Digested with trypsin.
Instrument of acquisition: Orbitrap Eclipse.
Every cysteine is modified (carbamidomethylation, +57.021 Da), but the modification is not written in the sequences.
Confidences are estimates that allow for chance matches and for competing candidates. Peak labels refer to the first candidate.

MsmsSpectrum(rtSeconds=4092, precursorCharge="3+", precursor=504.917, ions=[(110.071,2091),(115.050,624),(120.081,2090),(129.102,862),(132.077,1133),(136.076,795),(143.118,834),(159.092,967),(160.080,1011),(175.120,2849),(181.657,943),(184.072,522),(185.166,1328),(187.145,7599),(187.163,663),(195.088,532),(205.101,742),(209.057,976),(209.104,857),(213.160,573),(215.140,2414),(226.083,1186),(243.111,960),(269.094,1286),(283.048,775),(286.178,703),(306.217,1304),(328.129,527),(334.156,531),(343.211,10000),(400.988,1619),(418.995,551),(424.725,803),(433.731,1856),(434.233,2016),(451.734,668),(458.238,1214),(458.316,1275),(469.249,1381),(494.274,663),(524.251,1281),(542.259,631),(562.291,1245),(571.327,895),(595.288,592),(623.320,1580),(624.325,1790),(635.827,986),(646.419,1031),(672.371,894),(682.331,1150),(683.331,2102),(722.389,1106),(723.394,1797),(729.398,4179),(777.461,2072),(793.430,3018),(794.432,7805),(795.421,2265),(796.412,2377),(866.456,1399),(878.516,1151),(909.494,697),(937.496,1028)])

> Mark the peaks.
175.120 → y1 +R
343.211 → y3 +PA
458.238 → y4 +D
571.327 → y5 +L
672.371 → y6 +T
729.398 → y7 +G
866.456 → y8 +H
433.731 → y8^2+
937.496 → y9 +A
469.249 → y9^2+
562.291 → y10^2+ +W
635.827 → y11^2+ +F
243.111 → b2 +NQ
424.725 → y8-18^2+
226.083 → b2-17
542.259 → int(FWAH)
110.071 → imm H
120.081 → imm F
159.092 → imm W
434.233 → y8^2+ 13C

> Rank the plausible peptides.
NQFWAHGTLDPAR (confidence 99%)

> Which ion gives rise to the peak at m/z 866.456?
That peak, m/z 866.456, is y8: the last 8 residues (HGTLDPAR), charge 1+.

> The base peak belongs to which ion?
That's y3 at m/z 343.211, in other words the last 3 residues (PAR), charge 1+.

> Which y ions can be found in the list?
y1, y3, y4, y5, y6, y7, y8, y9, y10 and y11.